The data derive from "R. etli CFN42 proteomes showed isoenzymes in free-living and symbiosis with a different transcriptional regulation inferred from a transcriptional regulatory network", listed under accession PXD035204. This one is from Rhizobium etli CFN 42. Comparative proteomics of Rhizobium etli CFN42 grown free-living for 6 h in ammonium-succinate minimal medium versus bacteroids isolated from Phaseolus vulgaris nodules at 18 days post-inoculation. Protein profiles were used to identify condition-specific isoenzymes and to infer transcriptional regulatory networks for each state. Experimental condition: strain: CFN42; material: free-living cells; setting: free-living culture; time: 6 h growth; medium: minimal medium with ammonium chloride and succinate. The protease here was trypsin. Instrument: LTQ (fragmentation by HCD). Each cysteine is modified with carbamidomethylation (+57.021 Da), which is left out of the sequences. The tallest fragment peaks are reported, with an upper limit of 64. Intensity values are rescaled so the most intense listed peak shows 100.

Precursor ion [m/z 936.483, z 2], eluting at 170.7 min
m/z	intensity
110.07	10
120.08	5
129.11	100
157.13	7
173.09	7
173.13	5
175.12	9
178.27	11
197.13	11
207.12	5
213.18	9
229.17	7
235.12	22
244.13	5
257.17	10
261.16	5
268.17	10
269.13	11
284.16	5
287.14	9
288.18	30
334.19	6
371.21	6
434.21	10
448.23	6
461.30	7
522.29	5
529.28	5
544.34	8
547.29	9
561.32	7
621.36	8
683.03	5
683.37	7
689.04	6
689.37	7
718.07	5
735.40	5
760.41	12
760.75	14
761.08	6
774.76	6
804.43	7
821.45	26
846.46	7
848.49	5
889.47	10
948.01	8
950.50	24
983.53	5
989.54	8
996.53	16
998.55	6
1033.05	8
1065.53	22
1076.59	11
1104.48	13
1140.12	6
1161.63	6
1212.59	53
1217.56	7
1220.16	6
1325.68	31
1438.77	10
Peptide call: GTQFLIFDEPTAYLTR
Conf.: high
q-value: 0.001 | Source protein: Probable sugar ABC transporter, ATP-binding protein (RHE_CH00491, Q2KCX4) | Position in protein: 183-198 | Organism: Rhizobium etli
Matched peaks: y10 (1212.59) | y11 (1325.68) | y7 (821.45) | y8 (950.50) | y9 (1065.53) | b3-H2O (269.13) | b4 (434.21) | y12 (1438.77) | b5 (547.29) | b3 (287.14) | y1 (175.12) | y7-NH3 (804.43) | imm. F (120.08) | b5-H2O (529.28)